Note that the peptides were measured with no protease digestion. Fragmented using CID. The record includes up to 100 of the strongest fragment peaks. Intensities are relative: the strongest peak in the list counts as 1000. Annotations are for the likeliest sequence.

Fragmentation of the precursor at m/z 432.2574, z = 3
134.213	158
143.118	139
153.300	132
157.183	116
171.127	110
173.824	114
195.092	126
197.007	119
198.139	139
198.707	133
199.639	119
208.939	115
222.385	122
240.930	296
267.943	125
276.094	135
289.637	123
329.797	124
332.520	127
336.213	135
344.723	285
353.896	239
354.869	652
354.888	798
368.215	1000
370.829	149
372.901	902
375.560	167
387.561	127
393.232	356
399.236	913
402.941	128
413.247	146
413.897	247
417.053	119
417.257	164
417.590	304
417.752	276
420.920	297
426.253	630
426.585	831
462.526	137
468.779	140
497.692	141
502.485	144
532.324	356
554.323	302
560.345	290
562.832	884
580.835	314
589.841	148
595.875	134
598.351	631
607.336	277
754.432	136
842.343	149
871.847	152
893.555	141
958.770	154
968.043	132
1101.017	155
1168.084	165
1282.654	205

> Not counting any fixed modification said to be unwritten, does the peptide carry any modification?
No, none.

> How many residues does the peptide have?
Residues: 12.

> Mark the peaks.
b7++ (368.215) | y10++ (562.832) | prec-NH3+++ (426.585) | prec-H2O+++ (426.253) | b10++ (532.324) | b11-NH3++ (580.835) | y10-NH3++ (554.323) | y5 (560.345) | y6++ (344.723) | b6 (607.336) | b8++ (417.752) | y10+++ (375.560) | b4 (413.247) | a2 (143.118) | y6-NH3++ (336.213)

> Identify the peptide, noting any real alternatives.
GLNKGHKVTKNV (prob. 0.98)